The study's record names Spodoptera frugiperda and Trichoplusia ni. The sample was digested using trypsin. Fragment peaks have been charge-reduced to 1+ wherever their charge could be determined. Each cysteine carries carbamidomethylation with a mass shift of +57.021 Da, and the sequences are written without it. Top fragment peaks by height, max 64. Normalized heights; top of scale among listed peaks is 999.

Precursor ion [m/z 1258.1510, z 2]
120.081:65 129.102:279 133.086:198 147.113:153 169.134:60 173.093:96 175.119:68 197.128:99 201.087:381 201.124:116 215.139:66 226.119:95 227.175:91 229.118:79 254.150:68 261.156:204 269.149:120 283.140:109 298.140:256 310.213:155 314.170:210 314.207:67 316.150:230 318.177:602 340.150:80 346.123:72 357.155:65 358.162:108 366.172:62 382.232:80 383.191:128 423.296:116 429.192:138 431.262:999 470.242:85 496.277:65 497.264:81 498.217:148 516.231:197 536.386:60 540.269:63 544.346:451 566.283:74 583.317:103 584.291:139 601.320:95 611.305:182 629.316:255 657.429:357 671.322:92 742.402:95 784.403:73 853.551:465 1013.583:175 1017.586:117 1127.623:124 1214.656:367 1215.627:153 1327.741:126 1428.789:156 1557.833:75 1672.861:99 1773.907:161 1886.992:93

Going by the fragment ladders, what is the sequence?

For precursor m/z 1258.1510 and charge 2+: neutral mass 2514.287 Da.

The y-ion series, read from the C-terminus, with a start of 19.018 (water plus a proton):
y1 147.113: +128.095 = K
y2 261.156: +114.043 = N
y3 318.177: +57.021 = G
y4 431.262: +113.085 = L/I
y5 544.346: +113.084 = L/I
y6 657.429: +113.083 = L/I
y8 853.551: +196.122 = a gap (could be P + V, in either order)
y9 1013.583: +160.032 = C(+57.02)
y10 1127.623: +114.040 = N
y11 1214.656: +87.033 = S
y12 1327.741: +113.085 = L/I
y13 1428.789: +101.048 = T
y14 1557.833: +129.044 = E
y15 1672.861: +115.028 = D
y16 1773.907: +101.046 = T
y17 1886.992: +113.085 = L/I
From the end of the y ladder to the whole peptide (MH+): 628.30 = unidentified residues

b ions read from the N-terminal end; the starting point is a proton (1.007):
b2 201.087: +200.080 = a gap (could be A + E, in either order)
b3 314.170: +113.083 = L/I
b5 516.231: +202.061 = a gap (could be A + M, or D + S, in either order)
b6 629.316: +113.085 = L/I
b7 742.402: +113.086 = L/I

Together the steps give {200.080}L{202.061}LLTDETLSNC{196.122}LLLGNK, with each open stretch written as its mass. L = Leu or Ile.

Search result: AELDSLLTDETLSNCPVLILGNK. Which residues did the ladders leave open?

200.080 Da is AE, whose residues add up to 200.080.
202.061 Da is DS, whose residues add up to 202.059.
196.122 Da is PV, whose residues add up to 196.121.
Its calculated mass is 2514.289 Da, and the precursor gives 2514.287.

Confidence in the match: 99%
Assignments: y1 147.113, y2 261.156, y3 318.177, y4 431.262, y5 544.346, y6 657.429, y8 853.551, y9 1013.583, y10 1127.623, y11 1214.656, y12 1327.741, y13 1428.789, y14 1557.833, y15 1672.861, y16 1773.907, y17 1886.992, b2 201.087, b3 314.170, b5 516.231, b6 629.316, b7 742.402, y1-H2O 129.102, b5-H2O 498.217, b6-H2O 611.305, a2 173.093, a6 601.320, PV-CO internal 169.134, PV internal 197.128, SL internal 201.124, LT internal 215.139, LL internal 227.175, LD internal 229.118, LDS-H2O internal 298.140, PVL internal 310.213, SLL internal 314.207, LDS internal 316.150, ELD-H2O internal 340.150, TDE internal 346.123, ELD internal 358.162, PVLI internal 423.296, CPVL internal 470.242